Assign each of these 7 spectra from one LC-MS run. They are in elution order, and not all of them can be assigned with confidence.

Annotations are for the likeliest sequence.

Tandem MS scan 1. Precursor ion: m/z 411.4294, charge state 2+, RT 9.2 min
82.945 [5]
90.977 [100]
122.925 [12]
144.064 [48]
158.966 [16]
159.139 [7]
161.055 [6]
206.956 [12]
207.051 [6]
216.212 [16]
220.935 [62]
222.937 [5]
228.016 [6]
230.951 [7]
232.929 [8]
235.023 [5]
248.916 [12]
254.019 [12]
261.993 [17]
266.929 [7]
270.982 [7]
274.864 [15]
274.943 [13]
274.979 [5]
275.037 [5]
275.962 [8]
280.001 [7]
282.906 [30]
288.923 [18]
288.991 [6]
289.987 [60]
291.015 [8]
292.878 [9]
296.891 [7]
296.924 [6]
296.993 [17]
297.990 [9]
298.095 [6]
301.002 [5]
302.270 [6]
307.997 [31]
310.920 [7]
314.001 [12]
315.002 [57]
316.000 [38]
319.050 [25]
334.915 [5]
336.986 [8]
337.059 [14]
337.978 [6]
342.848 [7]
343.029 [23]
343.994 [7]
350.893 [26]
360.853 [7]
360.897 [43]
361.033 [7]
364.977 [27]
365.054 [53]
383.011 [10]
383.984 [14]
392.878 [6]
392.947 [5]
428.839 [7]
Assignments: no ion series assigned
Likeliest peptide: unassigned

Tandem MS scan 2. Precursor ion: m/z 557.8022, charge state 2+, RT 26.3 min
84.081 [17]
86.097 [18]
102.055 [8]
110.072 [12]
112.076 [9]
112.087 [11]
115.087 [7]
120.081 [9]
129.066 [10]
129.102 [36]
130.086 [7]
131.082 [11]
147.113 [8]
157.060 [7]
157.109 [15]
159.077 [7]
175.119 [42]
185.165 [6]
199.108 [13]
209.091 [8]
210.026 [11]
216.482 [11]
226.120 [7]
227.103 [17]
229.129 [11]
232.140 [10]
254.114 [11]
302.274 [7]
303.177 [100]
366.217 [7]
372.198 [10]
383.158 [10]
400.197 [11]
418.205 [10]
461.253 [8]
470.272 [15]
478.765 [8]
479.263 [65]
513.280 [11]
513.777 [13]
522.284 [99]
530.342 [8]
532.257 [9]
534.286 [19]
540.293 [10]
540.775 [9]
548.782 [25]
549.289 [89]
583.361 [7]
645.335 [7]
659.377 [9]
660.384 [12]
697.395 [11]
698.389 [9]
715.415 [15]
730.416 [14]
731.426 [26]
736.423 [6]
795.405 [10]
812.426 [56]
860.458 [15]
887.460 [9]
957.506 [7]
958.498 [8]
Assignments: no ion series assigned
Likeliest peptide: unassigned

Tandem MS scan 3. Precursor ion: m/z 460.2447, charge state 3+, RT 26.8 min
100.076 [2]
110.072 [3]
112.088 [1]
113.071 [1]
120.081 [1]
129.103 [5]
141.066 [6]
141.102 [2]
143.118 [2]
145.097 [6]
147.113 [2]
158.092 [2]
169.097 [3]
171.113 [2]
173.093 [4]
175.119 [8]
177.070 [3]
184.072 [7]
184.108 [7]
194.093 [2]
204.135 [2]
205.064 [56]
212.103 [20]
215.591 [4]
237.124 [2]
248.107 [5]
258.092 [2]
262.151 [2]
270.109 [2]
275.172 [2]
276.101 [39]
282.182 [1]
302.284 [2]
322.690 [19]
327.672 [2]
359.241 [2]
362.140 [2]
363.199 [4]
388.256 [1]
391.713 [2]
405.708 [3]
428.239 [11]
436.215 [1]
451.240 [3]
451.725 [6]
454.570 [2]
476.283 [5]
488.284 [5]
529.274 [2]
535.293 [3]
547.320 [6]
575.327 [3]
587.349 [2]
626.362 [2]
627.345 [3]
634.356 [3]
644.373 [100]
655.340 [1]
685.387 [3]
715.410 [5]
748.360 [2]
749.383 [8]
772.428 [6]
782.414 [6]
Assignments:
- 175.119: y1
- 184.072: b3++
- 488.284: y4
- 110.072: imm(H)
- 575.327: y10++
- 454.570: precursor-NH3+++
- 359.241: y3
- 587.349: y5
- 158.092: y1-NH3
- 112.088: imm(R-NH3)
Likeliest peptide: DNHRPTAVEALR, moderate
Likely interfering peptide: ATDVM(+15.99)IAGK (2+), giving y1 147.113, b2 173.093, y2 204.135, y3 275.172, y4 388.256, y5 535.293, y6 634.356, y7 749.383

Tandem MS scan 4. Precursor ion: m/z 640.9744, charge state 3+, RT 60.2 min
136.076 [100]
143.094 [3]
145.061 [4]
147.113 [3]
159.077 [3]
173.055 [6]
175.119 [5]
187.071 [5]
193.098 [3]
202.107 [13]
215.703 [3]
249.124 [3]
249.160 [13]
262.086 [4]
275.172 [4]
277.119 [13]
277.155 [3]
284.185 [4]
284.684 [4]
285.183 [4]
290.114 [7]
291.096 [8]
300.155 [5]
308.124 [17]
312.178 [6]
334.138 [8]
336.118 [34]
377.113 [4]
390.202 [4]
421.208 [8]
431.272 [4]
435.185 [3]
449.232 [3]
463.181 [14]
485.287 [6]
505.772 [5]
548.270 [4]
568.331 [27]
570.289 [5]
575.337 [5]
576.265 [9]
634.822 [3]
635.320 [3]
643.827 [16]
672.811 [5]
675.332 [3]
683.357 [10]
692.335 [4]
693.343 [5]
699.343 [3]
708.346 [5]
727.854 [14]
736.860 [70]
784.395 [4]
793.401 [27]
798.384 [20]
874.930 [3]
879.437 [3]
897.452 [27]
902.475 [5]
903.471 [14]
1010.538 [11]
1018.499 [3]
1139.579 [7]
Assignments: no ion series assigned
Likeliest peptide: no confident match

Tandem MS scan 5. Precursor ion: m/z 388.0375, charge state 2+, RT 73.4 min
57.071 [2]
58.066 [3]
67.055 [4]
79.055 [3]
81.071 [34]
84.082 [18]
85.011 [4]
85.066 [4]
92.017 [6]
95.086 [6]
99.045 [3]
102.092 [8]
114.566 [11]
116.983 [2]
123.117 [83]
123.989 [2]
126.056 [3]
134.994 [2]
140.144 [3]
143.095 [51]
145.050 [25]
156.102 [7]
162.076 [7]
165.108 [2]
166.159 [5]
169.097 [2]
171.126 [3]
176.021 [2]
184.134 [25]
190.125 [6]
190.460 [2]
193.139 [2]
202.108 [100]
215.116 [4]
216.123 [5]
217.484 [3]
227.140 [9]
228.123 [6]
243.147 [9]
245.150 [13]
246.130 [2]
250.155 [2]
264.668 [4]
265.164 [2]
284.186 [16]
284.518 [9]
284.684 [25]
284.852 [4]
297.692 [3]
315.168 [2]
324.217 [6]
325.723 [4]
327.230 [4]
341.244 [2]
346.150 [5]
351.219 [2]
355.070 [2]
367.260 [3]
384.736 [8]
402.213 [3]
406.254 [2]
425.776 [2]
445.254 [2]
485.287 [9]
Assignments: no ion series assigned
Likeliest peptide: unidentified

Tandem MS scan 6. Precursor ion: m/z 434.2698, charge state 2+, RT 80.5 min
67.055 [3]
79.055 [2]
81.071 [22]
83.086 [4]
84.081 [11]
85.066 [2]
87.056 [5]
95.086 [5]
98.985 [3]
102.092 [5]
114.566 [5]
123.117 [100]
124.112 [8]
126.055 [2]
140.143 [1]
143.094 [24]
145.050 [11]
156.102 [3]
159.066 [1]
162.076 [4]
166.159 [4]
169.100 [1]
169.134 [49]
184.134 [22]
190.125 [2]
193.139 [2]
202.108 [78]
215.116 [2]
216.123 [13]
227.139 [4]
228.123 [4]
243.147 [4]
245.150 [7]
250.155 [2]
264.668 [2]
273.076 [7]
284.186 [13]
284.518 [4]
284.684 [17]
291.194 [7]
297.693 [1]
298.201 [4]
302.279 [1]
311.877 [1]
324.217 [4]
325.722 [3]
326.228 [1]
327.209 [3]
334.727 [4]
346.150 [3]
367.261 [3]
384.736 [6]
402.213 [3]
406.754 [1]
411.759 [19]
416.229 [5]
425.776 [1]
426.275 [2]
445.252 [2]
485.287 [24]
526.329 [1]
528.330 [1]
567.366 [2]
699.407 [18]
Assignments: no ion series assigned
Likeliest peptide: none found

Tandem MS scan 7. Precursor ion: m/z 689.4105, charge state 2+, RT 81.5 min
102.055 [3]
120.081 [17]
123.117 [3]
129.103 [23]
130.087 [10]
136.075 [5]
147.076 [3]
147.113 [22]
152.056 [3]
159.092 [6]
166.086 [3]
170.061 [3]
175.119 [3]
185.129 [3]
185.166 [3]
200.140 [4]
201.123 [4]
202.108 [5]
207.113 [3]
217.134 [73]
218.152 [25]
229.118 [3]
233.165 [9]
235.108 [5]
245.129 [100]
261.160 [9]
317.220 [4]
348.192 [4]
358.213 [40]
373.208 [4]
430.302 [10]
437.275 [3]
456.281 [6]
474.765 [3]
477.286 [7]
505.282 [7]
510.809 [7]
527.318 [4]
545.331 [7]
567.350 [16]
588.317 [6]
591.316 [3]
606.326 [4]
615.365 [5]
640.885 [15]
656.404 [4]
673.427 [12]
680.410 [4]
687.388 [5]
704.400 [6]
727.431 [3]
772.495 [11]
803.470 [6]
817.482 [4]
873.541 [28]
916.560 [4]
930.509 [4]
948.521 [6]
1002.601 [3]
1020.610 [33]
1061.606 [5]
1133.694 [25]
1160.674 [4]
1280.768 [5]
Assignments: no ion series assigned
Likeliest peptide: unassigned

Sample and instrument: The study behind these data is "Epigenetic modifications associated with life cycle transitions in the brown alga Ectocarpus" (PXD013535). The origin of the sample is Ectocarpus siliculosus. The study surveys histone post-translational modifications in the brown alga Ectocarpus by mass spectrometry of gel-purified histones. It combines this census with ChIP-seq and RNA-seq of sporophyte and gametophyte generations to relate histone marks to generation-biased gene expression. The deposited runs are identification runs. Recorded for this sample: strain: Ec32; material: histones from isolated nuclei; extract: acid-extracted histones, SDS-PAGE gel band, protease digest. Enzymatic digestion was performed using trypsin. The peptide ions were fragmented by HCD; the mass spectrometer was Q Exactive HF-X.